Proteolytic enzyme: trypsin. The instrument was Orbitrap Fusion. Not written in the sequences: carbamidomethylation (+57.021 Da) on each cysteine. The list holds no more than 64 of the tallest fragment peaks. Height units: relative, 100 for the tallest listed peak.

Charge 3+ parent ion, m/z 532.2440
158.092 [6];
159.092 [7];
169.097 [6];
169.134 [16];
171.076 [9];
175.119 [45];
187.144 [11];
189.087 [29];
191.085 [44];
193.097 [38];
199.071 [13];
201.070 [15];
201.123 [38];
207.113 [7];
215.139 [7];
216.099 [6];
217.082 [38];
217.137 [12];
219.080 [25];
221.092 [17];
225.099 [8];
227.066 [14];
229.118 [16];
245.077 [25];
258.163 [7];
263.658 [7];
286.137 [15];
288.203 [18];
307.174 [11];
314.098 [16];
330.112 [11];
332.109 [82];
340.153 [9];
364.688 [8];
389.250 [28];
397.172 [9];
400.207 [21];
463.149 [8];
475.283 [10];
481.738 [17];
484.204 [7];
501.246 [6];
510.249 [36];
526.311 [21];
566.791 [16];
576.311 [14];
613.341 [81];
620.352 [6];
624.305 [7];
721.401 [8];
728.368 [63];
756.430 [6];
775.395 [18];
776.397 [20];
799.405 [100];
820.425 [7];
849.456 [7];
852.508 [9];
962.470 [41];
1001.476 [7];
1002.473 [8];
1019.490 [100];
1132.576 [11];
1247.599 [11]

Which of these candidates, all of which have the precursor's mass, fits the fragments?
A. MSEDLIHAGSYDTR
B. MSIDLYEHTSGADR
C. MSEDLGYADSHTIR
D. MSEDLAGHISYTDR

C, peptide MSEDLGYADSHTIR. Matching the b and y ions to the spectrum gives 9 for A, 2 for B, 21 for C and 9 for D.

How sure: 99%
Assignments: 175.12 = y1 +R, 288.20 = y2 +I, 389.25 = y3 +T, 526.31 = y4 +H, 263.66 = y4 2+, 613.34 = y5 +S, 307.17 = y5 2+, 728.37 = y6 +D, 364.69 = y6 2+, 799.41 = y7 +A, 400.21 = y7 2+, 962.47 = y8 +Y, 481.74 = y8 2+, 1019.49 = y9 +G, 510.25 = y9 2+, 1132.58 = y10 +L, 566.79 = y10 2+, 1247.60 = y11 +D, 624.31 = y11 2+, 219.08 = b2 +MS, 463.15 = b4 +ED, 158.09 = y1-NH3, 1001.48 = y9-H2O, 1002.47 = y9-NH3, 501.25 = y9-H2O 2+, 201.07 = b2-H2O, 330.11 = b3-H2O, 191.09 = a2, 187.14 = internal-TI-CO, 189.09 = internal-SE-CO, 193.10 = internal-GY-CO, 199.07 = internal-SE-H2O, 201.12 = internal-DL-CO, 215.14 = internal-TI, 217.08 = internal-SE, 221.09 = internal-GY, 225.10 = internal-SH, 227.07 = internal-ED-H2O, 229.12 = internal-DL, 245.08 = internal-ED, 314.10 = internal-SED-H2O, 332.11 = internal-SED